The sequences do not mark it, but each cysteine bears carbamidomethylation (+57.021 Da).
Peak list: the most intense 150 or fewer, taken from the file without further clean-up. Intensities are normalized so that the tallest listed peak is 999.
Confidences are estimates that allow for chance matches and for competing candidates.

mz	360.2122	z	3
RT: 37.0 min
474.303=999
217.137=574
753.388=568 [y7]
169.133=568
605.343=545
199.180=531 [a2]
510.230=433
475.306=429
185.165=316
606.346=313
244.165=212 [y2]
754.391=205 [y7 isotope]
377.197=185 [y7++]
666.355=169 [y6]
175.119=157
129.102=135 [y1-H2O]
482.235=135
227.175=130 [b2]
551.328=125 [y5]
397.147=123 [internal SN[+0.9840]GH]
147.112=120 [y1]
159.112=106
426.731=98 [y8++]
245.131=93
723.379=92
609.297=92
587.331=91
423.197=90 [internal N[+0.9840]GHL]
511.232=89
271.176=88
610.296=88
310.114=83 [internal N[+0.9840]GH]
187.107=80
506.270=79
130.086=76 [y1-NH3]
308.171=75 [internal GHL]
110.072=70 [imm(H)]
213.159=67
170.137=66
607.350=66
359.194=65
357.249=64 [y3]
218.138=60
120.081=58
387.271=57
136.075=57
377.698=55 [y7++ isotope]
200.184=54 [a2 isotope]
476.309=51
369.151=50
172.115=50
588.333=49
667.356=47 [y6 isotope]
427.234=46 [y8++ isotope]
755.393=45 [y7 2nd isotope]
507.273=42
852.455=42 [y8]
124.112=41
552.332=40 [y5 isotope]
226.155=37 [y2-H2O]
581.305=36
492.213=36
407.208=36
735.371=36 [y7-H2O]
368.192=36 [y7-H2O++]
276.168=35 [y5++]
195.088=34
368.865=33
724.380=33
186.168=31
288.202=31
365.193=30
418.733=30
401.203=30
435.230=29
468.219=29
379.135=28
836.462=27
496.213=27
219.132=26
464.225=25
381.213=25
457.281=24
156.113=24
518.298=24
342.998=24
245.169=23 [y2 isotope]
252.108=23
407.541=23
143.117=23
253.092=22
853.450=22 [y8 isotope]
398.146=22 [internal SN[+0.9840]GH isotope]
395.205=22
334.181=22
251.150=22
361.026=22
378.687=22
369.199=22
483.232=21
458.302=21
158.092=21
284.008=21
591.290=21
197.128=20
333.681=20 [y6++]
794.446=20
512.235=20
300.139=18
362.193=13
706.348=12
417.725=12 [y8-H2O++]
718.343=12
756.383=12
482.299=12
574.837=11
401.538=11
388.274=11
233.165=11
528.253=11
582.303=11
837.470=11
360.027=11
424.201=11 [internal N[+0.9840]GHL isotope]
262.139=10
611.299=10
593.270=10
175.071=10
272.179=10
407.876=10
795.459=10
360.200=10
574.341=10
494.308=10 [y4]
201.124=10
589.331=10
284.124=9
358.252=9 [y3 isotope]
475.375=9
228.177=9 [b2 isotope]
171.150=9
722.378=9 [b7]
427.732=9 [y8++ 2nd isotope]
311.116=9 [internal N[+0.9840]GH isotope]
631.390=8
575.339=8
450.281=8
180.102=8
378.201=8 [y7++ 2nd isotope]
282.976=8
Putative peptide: LLVSN[+0.9840]GHLPK (confidence 0.99)
Mass error: -3.2 ppm
Protein: Leucine-rich repeats and immunoglobulin-like domains protein 1 (LRIG1, Q96JA1)
Species: Homo sapiens

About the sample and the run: This one is from Homo sapiens. Fragmentation mode: HCD.